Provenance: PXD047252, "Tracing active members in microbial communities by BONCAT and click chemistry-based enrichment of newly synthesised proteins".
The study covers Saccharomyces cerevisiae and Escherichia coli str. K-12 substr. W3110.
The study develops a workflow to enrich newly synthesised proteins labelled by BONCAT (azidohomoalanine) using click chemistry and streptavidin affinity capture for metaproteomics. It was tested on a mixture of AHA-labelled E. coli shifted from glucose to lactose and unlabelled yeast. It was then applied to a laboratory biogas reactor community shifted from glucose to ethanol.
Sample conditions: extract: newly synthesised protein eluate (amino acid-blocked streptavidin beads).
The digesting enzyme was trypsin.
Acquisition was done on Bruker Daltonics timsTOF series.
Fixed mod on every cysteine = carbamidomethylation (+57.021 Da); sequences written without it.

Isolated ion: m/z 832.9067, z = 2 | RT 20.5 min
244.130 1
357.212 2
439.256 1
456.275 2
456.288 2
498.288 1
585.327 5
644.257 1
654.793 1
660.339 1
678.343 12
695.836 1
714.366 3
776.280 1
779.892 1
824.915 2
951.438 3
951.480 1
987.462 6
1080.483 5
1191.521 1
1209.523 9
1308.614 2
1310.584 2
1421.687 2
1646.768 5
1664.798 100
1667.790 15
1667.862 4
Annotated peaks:
y6 678.343
y9 951.438
y10 1080.483
y11 1209.523
y12 1308.614
y12^2 654.793
y13 1421.687
b2 244.130
b3 357.212
b4 456.288
b5 585.327
b6 714.366
b9 987.462
y6-18 660.339
y11-18 1191.521
b4-17 439.256
precursor 1664.798
Candidate: DKLVEEGTDPAYAEK
Match confidence: 0.90
PTMs: none
Monoisotopic mass: 1663.7941 Da
Error: +2.9 ppm
Bond coverage: 6 of 14
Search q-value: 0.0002
Precursor neutral mass: 1663.799 Da